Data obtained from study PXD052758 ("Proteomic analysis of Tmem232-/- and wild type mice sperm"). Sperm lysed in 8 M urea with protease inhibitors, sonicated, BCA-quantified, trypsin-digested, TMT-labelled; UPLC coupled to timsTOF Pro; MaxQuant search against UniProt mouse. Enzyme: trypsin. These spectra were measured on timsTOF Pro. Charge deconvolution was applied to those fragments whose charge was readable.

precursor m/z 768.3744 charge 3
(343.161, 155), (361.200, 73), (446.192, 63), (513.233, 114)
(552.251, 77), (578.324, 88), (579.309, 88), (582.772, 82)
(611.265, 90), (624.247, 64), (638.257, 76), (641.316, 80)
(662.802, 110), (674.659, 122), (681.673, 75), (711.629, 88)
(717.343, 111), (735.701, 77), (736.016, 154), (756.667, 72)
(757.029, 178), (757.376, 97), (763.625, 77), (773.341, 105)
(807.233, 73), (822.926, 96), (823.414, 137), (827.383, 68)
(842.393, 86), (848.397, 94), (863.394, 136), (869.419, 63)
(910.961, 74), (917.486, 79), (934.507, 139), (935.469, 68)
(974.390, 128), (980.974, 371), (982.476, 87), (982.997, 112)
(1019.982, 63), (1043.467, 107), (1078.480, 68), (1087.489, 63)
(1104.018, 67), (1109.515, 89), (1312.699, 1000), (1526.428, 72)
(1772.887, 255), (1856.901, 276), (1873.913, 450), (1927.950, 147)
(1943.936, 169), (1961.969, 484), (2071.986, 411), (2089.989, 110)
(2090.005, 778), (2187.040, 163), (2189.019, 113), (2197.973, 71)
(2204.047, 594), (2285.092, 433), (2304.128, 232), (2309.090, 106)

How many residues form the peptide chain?
The peptide has 19 residues.

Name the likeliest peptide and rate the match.
VNESTQNW[Dioxidation]HQLENIGNFIK
ID confidence: fairly high

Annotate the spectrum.
1312.70 -> y11 | 2204.05 -> y18 | 1873.91 -> y15 | 2071.99 -> y17-H2O | 980.97 -> y16(2+) | 1856.90 -> y15-NH3 | 1772.89 -> y14 | 1943.94 -> y16-NH3 | 2187.04 -> y18-NH3 | 343.16 -> b3 | 934.51 -> y8 | 863.39 -> b14(2+) | 974.39 -> b8-NH3 | 513.23 -> b5-H2O | 2089.99 -> y17 | 773.34 -> b7 | 757.38 -> y12-NH3(2+) | 578.32 -> y5 | 579.31 -> y10-H2O(2+) | 917.49 -> y8-NH3

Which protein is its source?
Calponin-1 (Cnn1, Q08091), residues 75 to 93.

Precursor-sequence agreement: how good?
The m/z should be 768.3732 in theory, so the error is +1.5 ppm.

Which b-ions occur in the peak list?
b3, b7 and b14.